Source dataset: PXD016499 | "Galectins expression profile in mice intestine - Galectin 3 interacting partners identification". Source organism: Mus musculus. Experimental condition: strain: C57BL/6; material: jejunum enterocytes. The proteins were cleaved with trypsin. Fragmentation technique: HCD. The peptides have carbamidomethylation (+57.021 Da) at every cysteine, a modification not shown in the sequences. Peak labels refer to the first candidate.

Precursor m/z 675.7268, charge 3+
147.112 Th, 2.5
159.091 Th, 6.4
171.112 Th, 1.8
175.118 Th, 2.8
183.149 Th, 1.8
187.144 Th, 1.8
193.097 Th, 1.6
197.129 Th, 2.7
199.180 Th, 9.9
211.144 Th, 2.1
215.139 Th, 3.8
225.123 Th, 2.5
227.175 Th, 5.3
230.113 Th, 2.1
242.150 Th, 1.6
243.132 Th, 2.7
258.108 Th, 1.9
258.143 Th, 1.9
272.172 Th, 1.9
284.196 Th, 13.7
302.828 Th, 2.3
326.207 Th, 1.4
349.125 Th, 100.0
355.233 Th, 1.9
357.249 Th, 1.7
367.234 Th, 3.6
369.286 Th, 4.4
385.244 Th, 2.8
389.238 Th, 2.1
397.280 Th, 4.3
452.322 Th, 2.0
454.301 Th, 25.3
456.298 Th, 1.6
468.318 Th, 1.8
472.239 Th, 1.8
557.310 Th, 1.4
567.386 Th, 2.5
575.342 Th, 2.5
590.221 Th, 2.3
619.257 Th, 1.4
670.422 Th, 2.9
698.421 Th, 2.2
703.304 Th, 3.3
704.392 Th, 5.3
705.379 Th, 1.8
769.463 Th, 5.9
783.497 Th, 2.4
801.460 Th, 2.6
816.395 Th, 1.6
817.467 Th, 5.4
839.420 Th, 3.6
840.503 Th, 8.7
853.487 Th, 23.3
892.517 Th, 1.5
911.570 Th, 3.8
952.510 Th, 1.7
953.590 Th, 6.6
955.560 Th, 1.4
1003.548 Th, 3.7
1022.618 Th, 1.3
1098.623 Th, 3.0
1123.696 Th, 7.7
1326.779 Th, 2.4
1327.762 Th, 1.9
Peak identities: imm(W) (159.091), y7 (817.467), y6 (704.392), a2 (215.139), y8 (1003.548), y9-H2O (1098.623), b2 (243.132), y5 (575.342), b2-H2O (225.123), y1 (147.112), y11 (1326.779), y3 (389.238), y2-H2O (258.143), b4 (472.239), b8-NH3 (892.517), b9 (1022.618)
Candidates, best first:
- [Acetyl]-LSTQVKPLIWIESVIEK	40%
Neutral mass: 2024.159 Da